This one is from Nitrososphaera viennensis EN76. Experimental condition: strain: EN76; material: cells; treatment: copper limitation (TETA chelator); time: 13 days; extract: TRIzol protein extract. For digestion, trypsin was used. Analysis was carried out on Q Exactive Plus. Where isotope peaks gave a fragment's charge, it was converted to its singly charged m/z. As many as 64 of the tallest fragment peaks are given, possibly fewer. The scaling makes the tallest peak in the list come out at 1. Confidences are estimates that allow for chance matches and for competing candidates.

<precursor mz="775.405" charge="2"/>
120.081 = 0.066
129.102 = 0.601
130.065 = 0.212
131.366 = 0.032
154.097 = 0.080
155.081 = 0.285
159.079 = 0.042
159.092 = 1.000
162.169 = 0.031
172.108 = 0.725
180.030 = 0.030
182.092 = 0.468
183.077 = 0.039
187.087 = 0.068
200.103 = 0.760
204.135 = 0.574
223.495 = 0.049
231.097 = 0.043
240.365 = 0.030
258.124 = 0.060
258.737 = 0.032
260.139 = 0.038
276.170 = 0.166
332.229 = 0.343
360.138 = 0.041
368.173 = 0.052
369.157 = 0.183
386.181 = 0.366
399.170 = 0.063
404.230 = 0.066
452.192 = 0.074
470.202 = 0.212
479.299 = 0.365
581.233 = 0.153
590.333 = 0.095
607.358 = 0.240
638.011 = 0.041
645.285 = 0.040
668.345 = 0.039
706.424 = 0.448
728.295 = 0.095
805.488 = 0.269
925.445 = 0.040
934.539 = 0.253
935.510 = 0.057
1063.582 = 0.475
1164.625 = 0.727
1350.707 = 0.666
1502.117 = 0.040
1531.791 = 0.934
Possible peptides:
- QAWTEEVVQFKGK [secure, 99%]
Modifications: none | Elemental formula: C71H108N18O21 | Calculated mass: 1548.7936 Da | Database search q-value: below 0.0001 | Order not fixed by the main ion series: Q1-A2, G12-K13
Peak assignments:
120.081 = 0.066 [imm F]
129.102 = 0.601 [y1-H2O]
130.065 = 0.212 [unassigned]
131.366 = 0.032 [unassigned]
154.097 = 0.080 [unassigned]
155.081 = 0.285 [unassigned]
159.079 = 0.042 [unassigned]
159.092 = 1.000 [imm W]
162.169 = 0.031 [unassigned]
172.108 = 0.725 [a2]
180.030 = 0.030 [unassigned]
182.092 = 0.468 [b2-H2O]
183.077 = 0.039 [b2-NH3]
187.087 = 0.068 [unassigned]
200.103 = 0.760 [b2]
204.135 = 0.574 [y2]
223.495 = 0.049 [unassigned]
231.097 = 0.043 [internal TE]
240.365 = 0.030 [unassigned]
258.124 = 0.060 [internal AW]
258.737 = 0.032 [unassigned]
260.139 = 0.038 [unassigned]
276.170 = 0.166 [internal FK]
332.229 = 0.343 [y3]
360.138 = 0.041 [internal TEE]
368.173 = 0.052 [b3-H2O]
369.157 = 0.183 [b3-NH3]
386.181 = 0.366 [b3]
399.170 = 0.063 [unassigned]
404.230 = 0.066 [internal QFK]
452.192 = 0.074 [unassigned]
470.202 = 0.212 [b4-NH3]
479.299 = 0.365 [y4]
581.233 = 0.153 [unassigned]
590.333 = 0.095 [y5-NH3]
607.358 = 0.240 [y5]
638.011 = 0.041 [unassigned]
645.285 = 0.040 [unassigned]
668.345 = 0.039 [unassigned]
706.424 = 0.448 [y6]
728.295 = 0.095 [b6-NH3]
805.488 = 0.269 [y7]
925.445 = 0.040 [b8-H2O]
934.539 = 0.253 [y8]
935.510 = 0.057 [unassigned]
1063.582 = 0.475 [y9]
1164.625 = 0.727 [y10]
1350.707 = 0.666 [y11]
1502.117 = 0.040 [unassigned]
1531.791 = 0.934 [unassigned]